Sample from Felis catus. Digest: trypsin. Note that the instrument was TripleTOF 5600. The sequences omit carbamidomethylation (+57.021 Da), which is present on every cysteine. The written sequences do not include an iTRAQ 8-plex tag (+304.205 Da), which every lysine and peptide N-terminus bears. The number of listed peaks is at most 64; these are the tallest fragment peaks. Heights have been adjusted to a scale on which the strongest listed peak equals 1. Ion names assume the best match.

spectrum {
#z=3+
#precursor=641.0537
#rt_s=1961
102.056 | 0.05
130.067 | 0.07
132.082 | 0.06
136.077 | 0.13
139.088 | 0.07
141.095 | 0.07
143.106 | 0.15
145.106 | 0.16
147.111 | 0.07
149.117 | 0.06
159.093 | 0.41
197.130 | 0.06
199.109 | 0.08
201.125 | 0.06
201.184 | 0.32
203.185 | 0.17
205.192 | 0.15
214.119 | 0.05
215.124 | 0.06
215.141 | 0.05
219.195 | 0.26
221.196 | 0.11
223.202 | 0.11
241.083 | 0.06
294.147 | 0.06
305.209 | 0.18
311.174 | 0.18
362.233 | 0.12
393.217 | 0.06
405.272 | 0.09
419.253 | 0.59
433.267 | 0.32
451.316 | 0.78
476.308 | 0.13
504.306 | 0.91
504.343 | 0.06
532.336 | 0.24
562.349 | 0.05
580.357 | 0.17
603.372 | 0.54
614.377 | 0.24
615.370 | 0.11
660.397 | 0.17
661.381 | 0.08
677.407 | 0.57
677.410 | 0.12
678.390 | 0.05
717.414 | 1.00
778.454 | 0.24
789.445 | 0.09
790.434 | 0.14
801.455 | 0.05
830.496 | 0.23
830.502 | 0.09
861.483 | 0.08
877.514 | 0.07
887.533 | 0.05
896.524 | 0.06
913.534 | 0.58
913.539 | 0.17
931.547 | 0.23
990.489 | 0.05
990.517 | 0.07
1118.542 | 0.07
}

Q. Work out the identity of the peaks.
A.
y1	451.316
y2	580.357
y3	677.410
y4	778.454
y5	877.514
b1	362.233
b2	433.267
b3	504.306
b4	603.372
b5	717.414
b6	830.502
b7	931.547
y2-H2O	562.349
b7-H2O	913.539
a2	405.272
a3	476.308
VN internal	214.119
intact tag	305.209

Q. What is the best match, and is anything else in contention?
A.
* GAAVNLTLVTPEK	99%